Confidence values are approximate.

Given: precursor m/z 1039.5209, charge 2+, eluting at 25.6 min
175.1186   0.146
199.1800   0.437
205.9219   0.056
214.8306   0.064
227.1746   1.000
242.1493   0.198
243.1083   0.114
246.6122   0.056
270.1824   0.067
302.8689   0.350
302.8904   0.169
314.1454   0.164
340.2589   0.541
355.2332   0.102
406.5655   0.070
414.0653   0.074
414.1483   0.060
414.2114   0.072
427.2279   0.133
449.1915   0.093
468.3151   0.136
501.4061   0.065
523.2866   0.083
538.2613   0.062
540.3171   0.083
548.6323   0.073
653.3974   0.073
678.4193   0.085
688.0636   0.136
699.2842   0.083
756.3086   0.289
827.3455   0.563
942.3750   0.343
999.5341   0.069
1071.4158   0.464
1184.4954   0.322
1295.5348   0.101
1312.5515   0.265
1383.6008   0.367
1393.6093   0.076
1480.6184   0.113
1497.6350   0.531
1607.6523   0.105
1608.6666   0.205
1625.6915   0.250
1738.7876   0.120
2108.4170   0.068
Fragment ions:
y(1)	175.1186
a(2)	199.1800
b(2)	227.1746
internal-IQ	242.1493
internal-QN	243.1083
internal-QNA	314.1454
b(3)	340.2589
internal-IIQ	355.2332
internal-IQNA	427.2279
y(3)	449.1915
internal-LIIQ	468.3151
b(6)-NH3	678.4193
y(5)	699.2842
y(6)	756.3086
y(7)	827.3455
y(8)	942.3750
y(9)	1071.4158
y(10)	1184.4954
y(11)-NH3	1295.5348
y(11)	1312.5515
y(12)	1383.6008
y(13)-NH3	1480.6184
y(13)	1497.6350
y(14)-NH3	1608.6666
y(14)	1625.6915
y(15)	1738.7876
Potential peptides:
- ILIIQNAQLEDAGSYNC[Carbamidomethyl]R [confident]
Elemental formula: C88H144N26O30S; Calculated monoisotopic mass: 2077.0262 Da; Share of listed intensity explained: 79%; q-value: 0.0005; Precursor neutral mass: 2077.027 Da; Order not fixed by the main ion series: S14-Y15, N16-C17

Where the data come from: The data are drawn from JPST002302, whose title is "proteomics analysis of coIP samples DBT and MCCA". The biological source of the sample is Mus musculus. Sample details: genotype: wild type; treatment: IgG control pull-down. Proteins were cut into peptides with trypsin. Acquired on Q Exactive with HCD.